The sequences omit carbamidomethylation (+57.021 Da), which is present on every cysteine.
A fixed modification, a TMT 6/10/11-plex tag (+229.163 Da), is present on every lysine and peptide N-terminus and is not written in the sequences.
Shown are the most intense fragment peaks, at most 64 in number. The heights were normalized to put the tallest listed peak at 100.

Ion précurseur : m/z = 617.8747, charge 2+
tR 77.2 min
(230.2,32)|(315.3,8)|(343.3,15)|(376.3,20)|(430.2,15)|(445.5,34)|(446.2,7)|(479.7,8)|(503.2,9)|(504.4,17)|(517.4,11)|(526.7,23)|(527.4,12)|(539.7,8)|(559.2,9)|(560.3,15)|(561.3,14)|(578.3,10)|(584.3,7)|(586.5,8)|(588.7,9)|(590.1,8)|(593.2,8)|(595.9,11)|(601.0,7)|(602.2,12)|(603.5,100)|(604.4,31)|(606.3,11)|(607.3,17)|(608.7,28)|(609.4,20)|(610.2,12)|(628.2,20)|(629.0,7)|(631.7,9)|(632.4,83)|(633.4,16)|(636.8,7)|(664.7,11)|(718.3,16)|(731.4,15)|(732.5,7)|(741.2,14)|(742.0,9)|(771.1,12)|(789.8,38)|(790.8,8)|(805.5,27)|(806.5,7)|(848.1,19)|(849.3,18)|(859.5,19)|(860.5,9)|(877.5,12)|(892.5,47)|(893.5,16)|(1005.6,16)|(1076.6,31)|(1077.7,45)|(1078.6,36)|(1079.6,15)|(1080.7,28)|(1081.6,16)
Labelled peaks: 376.3 = y(1); 504.4 = y(2); 603.5 = y(3); 718.3 = y(4); 805.5 = y(5); 892.5 = y(6); 343.3 = b(1); 430.2 = b(2); 517.4 = b(3); 632.4 = b(4); 731.4 = b(5); 859.5 = b(6); 586.5 = y(3)-17; 315.3 = a(1); 604.4 = y(3)+i; 633.4 = b(4)+i; 732.5 = b(5)+i; 806.5 = y(5)+i; 860.5 = b(6)+i; 893.5 = y(6)+i
What it could be:
#1 LSSDVQK (confident, 99%)
PTMs: only the fixed ones
Calculated monoisotopic mass: 1233.7334 Da

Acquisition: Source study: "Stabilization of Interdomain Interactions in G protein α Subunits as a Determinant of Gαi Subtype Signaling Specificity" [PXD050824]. Taxon: Homo sapiens. The protein sample was treated with trypsin for digestion. Spectra from Orbitrap Fusion, fragmentation method CID. Fragments were measured at unit resolution, so match them within 0.5 m/z.